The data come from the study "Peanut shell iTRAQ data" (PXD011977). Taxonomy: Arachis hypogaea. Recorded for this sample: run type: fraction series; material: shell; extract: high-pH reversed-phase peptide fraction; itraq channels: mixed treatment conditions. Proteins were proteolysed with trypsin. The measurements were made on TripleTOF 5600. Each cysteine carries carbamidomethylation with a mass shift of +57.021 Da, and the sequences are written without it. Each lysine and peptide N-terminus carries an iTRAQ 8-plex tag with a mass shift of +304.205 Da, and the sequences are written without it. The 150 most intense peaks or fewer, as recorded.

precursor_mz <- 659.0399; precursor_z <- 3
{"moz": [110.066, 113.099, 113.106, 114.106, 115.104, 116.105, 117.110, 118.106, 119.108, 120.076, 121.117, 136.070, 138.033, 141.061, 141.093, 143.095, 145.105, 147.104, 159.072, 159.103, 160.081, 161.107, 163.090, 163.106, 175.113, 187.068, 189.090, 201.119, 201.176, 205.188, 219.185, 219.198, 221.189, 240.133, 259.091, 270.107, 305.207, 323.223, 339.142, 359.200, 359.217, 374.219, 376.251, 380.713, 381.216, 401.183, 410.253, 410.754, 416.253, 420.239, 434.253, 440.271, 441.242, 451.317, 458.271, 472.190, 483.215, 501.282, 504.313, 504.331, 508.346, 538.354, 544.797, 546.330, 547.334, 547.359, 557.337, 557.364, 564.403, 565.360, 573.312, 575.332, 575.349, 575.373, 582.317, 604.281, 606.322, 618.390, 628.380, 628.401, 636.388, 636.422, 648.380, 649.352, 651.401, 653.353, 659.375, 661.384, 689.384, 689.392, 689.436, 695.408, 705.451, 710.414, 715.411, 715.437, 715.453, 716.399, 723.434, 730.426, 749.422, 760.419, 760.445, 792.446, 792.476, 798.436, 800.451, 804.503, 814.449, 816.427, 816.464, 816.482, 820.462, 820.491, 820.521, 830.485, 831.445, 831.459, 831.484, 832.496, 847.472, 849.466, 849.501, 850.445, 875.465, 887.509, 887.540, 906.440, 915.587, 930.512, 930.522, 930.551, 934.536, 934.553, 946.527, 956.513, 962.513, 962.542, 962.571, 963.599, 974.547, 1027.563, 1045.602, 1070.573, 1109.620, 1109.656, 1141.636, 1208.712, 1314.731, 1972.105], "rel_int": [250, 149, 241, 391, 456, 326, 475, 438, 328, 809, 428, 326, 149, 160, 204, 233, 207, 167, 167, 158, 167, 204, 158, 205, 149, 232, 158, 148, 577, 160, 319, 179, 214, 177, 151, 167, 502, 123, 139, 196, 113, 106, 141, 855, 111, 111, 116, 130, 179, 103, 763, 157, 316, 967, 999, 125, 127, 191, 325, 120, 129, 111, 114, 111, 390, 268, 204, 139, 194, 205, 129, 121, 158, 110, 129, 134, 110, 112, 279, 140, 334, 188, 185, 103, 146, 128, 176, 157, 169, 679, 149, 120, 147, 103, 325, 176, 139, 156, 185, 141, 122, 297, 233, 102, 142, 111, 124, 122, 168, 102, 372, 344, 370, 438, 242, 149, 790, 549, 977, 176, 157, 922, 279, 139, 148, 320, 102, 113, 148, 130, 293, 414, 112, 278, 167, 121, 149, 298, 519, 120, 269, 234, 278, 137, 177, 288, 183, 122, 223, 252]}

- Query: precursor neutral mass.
  1974.098 Da, which is the difference m/z − 1.00728 multiplied by 3.

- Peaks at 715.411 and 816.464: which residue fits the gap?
  Measured gap 101.053 versus residue mass 101.048: a match to threonine (T).

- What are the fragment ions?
  458.271: y4, 557.337: y5, 628.380: y6, 715.411: y7, 816.464: y8, 887.509: y9, 974.547: y10, 504.313: b3, 575.349: b4, 689.392: b5, 760.419: b6, 831.459: b7, 930.522: b8, 440.271: y4-H2O, 441.242: y4-NH3, 798.436: y8-H2O, 956.513: y10-H2O, 1027.563: y11-H2O, 814.449: b7-NH3, 1070.573: b10-H2O, 1141.636: b11-H2O, 653.353: precursor-NH3^3, 113.106: reporter ion, 114.106: reporter ion, 115.104: reporter ion, 116.105: reporter ion, 117.110: reporter ion, 118.106: reporter ion, 119.108: reporter ion, 121.117: reporter ion

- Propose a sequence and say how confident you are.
  GAAANAAVASATSAVPSRV - confident

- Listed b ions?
  b3, b4, b5, b6, b7 and b8.

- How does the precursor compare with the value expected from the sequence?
  The calculated m/z equals 659.0340; accordingly, the error equals +9.0 ppm.